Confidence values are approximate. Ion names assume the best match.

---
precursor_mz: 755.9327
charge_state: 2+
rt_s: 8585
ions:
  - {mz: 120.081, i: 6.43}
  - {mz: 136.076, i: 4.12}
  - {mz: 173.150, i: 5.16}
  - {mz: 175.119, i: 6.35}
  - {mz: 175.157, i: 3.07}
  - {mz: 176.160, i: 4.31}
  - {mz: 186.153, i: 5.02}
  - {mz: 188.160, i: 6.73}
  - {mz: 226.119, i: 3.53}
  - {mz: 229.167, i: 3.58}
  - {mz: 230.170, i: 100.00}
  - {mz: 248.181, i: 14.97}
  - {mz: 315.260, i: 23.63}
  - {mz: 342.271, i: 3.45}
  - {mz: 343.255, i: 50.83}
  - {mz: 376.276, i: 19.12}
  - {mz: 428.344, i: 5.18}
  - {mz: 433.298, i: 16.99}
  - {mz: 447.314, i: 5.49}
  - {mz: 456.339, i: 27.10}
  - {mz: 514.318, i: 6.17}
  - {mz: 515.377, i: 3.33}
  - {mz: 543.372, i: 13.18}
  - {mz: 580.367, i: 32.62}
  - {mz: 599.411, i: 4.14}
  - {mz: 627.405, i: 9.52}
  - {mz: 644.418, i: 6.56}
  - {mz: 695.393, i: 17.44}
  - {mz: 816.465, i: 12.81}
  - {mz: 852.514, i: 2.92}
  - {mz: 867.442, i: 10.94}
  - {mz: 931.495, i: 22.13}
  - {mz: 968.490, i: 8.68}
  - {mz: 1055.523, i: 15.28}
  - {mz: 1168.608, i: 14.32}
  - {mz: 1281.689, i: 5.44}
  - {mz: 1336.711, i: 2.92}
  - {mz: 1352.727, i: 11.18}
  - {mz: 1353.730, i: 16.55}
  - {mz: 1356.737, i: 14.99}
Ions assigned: 376.276 y1 +K[+229.1629], 433.298 y2 +G, 580.367 y3 +F, 695.393 y4 +D, 867.442 y6 +GD, 968.490 y7 +T, 1055.523 y8 +S, 1168.608 y9 +L, 343.255 b1 +[+229.1629]-L, 456.339 b2 +L, 543.372 b3 +S, 644.418 b4 +T, 816.465 b6 +GD, 931.495 b7 +D, 315.260 a1, 428.344 a2, 515.377 a3, 120.081 imm F, 230.170 intact tag
Call: [+229.1629]-LLSTGDDFGK[+229.1629] (0.99)
Molecular formula: C62[13C]8H113N13[15N]2O21 | Theoretical neutral mass: 1509.8445 Da | Protein match: Echinoderm microtubule-associated protein-like 1 (EML1, O00423) | Protein positions: 753-762 | Protein's organism: Homo sapiens | Measured neutral mass: 1509.851 Da

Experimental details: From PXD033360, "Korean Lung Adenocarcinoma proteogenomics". Sample from Homo sapiens. Digest: trypsin. For these measurements the instrument was Q Exactive and fragmentation was done by HCD.